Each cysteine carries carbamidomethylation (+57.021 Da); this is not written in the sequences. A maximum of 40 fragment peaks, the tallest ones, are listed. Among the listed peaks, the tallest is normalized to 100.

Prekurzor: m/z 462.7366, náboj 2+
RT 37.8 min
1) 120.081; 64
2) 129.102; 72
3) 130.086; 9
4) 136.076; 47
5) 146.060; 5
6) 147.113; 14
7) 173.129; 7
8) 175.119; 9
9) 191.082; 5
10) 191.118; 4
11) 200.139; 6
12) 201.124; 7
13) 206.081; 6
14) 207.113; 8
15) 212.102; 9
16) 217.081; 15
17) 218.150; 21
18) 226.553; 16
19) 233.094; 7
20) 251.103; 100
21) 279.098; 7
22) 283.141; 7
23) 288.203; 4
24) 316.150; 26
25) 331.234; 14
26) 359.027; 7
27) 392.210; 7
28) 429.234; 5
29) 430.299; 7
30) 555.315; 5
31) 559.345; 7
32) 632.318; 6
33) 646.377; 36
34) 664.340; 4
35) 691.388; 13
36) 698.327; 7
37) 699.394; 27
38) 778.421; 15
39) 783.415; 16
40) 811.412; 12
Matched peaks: y1 147.113, y2 218.150, y3 331.234, y4 430.299, y5 559.345, y6 646.377, b2 279.098, y1-H2O 129.102, y1-NH3 130.086, y2-H2O 200.139, y2-NH3 201.124, a2 251.103, int. SE 217.081, int. SEV 316.150, int. SEVI 429.234, immonium Y 136.076
Putative IDs:
  DYSEVIAK	confident, 99%
PTMs: none; Molecular formula: C41H65N9O15; Calculated monoisotopic mass: 923.4600 Da; Mass error: -1.5 ppm; Explained intensity: 59%; Cleavage: one end was not made by the enzyme

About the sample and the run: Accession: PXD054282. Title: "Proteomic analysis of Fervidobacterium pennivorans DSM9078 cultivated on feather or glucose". The sample derives from Fervidobacterium pennivorans DSM 9078. Experimental condition: strain: DSM 9078; genome: CP003260. The peptides come from proteins digested with trypsin. Recorded on Orbitrap Exploris 480.